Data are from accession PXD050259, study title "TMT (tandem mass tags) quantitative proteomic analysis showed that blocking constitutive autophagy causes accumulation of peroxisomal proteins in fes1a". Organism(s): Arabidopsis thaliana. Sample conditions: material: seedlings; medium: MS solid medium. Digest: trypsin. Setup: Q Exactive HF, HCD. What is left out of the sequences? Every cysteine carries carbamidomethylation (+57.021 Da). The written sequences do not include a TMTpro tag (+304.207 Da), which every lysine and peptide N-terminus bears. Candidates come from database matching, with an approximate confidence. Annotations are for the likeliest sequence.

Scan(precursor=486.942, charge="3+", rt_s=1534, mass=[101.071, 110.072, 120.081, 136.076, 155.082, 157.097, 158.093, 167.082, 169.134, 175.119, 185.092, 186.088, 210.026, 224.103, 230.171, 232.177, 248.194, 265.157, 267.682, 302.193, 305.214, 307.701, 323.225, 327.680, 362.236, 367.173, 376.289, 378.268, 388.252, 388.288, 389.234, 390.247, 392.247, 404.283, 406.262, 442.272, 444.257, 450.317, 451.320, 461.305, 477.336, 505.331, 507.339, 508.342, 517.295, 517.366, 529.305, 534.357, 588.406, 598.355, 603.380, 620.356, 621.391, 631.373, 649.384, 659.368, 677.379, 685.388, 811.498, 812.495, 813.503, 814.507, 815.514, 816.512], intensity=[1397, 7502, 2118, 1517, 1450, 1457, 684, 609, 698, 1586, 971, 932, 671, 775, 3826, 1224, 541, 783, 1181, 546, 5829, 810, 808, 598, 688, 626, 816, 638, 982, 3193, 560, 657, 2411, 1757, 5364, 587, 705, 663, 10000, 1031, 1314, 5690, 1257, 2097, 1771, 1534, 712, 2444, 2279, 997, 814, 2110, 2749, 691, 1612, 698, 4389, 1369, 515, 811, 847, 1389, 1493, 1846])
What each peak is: 451.320: y1+, 598.355: y2+, 685.388: y3+, 406.262: b1+, 505.331: b2+, 620.356: b3+, 677.379: b4+, 534.357: y2-CH4SO+, 621.391: y3-CH4SO+, 659.368: b4-H2O+, 378.268: a1+, 477.336: a2+, 649.384: a4+, 305.214: whole tag
Top candidate: TVDGPSM(ox)K (prob. 99%)
PTMs: oxidation on M7
Theoretical neutral mass: 1457.8045 Da
Explained intensity: 41%
Cleavages seen: 7 of 7
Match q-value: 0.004